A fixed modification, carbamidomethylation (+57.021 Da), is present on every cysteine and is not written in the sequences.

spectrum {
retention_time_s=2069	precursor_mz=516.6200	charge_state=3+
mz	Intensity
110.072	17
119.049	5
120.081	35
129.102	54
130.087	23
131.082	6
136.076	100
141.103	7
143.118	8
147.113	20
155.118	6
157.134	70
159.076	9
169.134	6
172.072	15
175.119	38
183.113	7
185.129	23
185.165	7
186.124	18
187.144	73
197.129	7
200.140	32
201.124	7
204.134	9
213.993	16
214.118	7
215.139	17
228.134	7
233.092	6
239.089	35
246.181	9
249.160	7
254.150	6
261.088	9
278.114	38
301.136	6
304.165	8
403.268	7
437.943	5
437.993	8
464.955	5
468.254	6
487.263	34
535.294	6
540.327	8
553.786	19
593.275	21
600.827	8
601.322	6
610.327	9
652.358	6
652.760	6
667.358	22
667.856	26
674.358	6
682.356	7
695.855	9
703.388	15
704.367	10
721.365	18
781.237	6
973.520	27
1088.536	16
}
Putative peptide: ALYNIGNVYHAKGK (0.45); ALYNLGNVYHAKGK (0.45)
Mass alone cannot separate the I and L versions.
Observed mass: 1546.838 Da
What each peak is for the leading candidate: 147.113 -> y1+ | 204.134 -> y2+ | 403.268 -> y4+ | 540.327 -> y5+ | 703.388 -> y6+ | 973.520 -> y9+ | 487.263 -> y9++ | 600.827 -> y11++ | 682.356 -> y12++ | 185.129 -> b2+ | 129.102 -> y1-H2O+ | 130.087 -> y1-NH3+ | 186.124 -> y2-H2O+ | 535.294 -> y10-NH3++ | 157.134 -> a2+ | 110.072 -> immonium H | 136.076 -> immonium Y

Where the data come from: Derived from Homo sapiens. Protease: trypsin. The peptide ions were fragmented by HCD.